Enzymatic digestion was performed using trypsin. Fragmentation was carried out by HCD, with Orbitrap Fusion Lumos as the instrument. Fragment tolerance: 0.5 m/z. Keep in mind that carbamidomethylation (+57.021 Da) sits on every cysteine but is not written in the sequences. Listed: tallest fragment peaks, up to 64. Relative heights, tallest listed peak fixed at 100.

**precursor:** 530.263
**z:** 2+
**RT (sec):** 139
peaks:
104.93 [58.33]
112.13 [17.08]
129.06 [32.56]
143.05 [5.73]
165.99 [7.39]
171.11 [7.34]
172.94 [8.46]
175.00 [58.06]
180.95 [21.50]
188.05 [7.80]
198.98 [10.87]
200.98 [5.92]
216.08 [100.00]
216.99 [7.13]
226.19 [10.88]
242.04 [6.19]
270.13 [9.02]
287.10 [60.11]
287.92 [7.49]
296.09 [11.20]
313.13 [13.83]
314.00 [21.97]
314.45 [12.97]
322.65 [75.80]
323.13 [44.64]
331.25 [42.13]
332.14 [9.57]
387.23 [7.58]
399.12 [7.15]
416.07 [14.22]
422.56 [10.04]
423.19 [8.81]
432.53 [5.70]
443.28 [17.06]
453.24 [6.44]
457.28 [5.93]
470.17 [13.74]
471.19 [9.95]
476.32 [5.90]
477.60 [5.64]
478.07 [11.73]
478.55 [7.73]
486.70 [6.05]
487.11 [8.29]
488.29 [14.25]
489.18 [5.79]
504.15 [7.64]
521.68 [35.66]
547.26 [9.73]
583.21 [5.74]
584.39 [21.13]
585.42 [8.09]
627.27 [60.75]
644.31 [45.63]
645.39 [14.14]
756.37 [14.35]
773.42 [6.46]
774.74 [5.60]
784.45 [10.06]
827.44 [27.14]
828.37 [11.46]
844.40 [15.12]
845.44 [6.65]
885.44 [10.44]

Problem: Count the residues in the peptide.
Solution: Residue count: 9.

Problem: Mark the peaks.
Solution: y1 +R (175.00); y2 +R (331.25); y4 +SE (547.26); y5 +P (644.31); y5++ (322.65); y6 +E (773.42); y6++ (387.23); y7 +A (844.40); y8++ +Q (486.70); b2 +SQ (216.08); b3 +A (287.10); b4 +E (416.07); b8 (885.44); y2-H2O (313.13); y5-NH3 (627.27); y6-NH3 (756.37); b2-NH3 (198.98); b3-NH3 (270.13); b4-NH3 (399.12); b6-NH3 (583.21); a2 (188.05); y3-NH3 or b8++ (443.28); p-H2O++ (521.68); y5 isotope (645.39); y7 isotope (845.44)

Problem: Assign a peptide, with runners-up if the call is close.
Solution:
#1 SQAEPSERR (99%)

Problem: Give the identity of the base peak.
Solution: m/z 216.08 corresponds to b2, i.e. the first 2 residues (SQ), charge 1+.

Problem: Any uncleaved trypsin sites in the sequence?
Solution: 1 missed, following R8.

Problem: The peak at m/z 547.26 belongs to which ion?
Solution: It is y4 at m/z 547.26: the last 4 residues (SERR), charge 1+.

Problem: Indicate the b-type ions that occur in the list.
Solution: b2, b3, b4 and b8.